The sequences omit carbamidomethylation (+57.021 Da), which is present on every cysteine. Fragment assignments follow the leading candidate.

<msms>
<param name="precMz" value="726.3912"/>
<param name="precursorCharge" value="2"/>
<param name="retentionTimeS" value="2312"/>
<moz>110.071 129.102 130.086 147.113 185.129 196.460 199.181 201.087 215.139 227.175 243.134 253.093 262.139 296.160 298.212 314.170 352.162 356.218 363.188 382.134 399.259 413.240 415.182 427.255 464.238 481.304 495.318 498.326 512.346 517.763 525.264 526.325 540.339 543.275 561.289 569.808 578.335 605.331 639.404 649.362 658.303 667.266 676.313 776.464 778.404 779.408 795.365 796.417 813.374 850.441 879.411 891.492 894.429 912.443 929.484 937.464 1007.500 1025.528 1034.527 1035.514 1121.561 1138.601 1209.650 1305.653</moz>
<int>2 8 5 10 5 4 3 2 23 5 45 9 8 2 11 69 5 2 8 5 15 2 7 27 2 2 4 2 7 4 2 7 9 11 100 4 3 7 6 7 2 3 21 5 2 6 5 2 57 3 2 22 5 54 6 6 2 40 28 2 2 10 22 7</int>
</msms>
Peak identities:
m/z 147.113: y1 +K
m/z 262.139: y2 +D
m/z 363.188: y3 +T
m/z 464.238: y4 +T
m/z 561.289: y5 +P
m/z 676.313: y6 +D
m/z 813.374: y7 +H
m/z 912.443: y8 +V
m/z 1025.528: y9 +L
m/z 1138.601: y10 +L
m/z 569.808: y10++
m/z 1209.650: y11 +A
m/z 605.331: y11++
m/z 243.134: b2 +LE
m/z 314.170: b3 +A
m/z 427.255: b4 +L
m/z 540.339: b5 +L
m/z 639.404: b6 +V
m/z 776.464: b7 +H
m/z 891.492: b8 +D
m/z 1305.653: b12
m/z 129.102: y1-H2O
m/z 130.086: y1-NH3
m/z 543.275: y5-H2O
m/z 658.303: y6-H2O
m/z 795.365: y7-H2O
m/z 894.429: y8-H2O
m/z 296.160: b3-H2O
m/z 215.139: a2
m/z 399.259: a4
m/z 512.346: a5
m/z 185.129: internal-AL
m/z 199.181: internal-LL-CO
m/z 201.087: internal-EA
m/z 227.175: internal-LL
m/z 253.093: internal-HD
m/z 298.212: internal-ALL
m/z 352.162: internal-VHD
m/z 415.182: internal-DPTT
m/z 110.071: immonium H
Candidates:
1) LEALLVHDPTTDK 99%
Error: +0.7 ppm; Explained intensity: 86%; Source protein: Uncharacterized protein (SMACR_12071, A0A8S8ZY69); Residues: 237-249; Measured neutral mass: 1450.768 Da; Residues whose order the peaks leave open: L1-E2
Another precursor seems to contribute: EGSGSPSATNFLER/2 at m/z 726.34, with y6 779.408, y7 850.441, y9 1034.527, y10 1121.561

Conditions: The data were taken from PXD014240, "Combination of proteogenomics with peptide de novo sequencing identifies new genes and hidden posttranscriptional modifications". The sample material stems from Sordaria macrospora. Recorded for this sample: strain: R19027 (wild type); genotype: wild type; genome: PRJNA391581; material: mycelium; time: 7 days; medium: BMM liquid medium; method: trypsin digestion, pH 8. Digestion enzyme: trypsin.